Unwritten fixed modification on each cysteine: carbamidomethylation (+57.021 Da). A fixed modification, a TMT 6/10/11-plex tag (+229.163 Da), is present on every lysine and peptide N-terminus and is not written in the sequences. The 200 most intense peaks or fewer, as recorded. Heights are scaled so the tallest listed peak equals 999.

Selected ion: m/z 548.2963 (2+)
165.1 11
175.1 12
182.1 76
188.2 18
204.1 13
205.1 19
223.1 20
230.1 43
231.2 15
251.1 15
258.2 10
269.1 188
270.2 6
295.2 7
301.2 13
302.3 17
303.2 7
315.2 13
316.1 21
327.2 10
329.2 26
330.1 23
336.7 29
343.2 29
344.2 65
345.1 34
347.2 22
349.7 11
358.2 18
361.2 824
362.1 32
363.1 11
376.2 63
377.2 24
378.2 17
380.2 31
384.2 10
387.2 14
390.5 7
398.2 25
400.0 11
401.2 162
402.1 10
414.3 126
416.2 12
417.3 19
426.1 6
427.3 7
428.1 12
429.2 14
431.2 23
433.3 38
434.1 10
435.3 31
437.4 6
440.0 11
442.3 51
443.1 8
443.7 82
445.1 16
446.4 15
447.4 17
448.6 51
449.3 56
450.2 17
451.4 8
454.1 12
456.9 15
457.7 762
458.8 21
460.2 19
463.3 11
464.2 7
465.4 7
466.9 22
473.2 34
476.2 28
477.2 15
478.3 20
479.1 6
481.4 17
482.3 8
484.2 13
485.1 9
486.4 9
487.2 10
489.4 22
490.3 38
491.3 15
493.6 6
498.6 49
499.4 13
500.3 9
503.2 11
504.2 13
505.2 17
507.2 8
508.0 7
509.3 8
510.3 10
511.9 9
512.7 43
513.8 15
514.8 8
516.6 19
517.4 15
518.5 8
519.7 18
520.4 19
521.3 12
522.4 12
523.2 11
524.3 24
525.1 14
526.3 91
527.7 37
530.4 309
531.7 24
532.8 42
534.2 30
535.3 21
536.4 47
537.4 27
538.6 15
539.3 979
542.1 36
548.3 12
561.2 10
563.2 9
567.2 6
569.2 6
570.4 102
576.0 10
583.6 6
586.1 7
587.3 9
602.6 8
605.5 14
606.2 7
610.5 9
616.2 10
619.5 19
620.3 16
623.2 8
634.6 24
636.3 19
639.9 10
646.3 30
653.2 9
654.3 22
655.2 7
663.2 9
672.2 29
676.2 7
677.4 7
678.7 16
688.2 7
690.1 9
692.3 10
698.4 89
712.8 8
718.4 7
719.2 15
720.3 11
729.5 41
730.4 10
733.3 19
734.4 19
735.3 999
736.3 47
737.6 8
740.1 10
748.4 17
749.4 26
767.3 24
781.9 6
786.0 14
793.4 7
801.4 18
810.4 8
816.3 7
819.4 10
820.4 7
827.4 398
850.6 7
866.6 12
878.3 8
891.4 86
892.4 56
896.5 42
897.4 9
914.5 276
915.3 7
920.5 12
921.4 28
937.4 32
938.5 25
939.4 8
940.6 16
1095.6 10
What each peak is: precursor-H2O++ at 539.3, b5 at 827.4, b6 at 914.5, y2 at 269.1, a2 at 414.3, b3 at 570.4, y4 at 526.3, b4 at 698.4, y1 at 182.1, b2 at 442.3, b6-H2O at 896.5, y3-H2O at 380.2, y6-H2O at 749.4, b1 at 329.2, y3 at 398.2, y6 at 767.3, y5 at 654.3, b6-H2O isotope at 897.4, b2 isotope at 443.1, y5 isotope at 655.2
Peptide candidates: {"VIQQESY": "99%"}
Modified residues: only the fixed ones
Elemental formula: C46[13C]4H79N10[15N]O16
Calculated mass: 1094.5811 Da
Error: -2.8 ppm
Explained intensity: 30%
Cleavage: one end was not made by the enzyme
Order taken from the database: none

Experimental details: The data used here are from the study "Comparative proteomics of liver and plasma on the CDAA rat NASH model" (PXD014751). The specimen is from Rattus norvegicus. Recorded for this sample: strain: Han Wistar (RjHan:WI); time: 12 weeks on diet; diet: CDAA and CSAA animals mixed in one TMT plex. The proteins were cleaved with trypsin. The measurements used Orbitrap Fusion Lumos as the mass spectrometer and CID for fragmentation. Fragment tolerance: 0.5 m/z.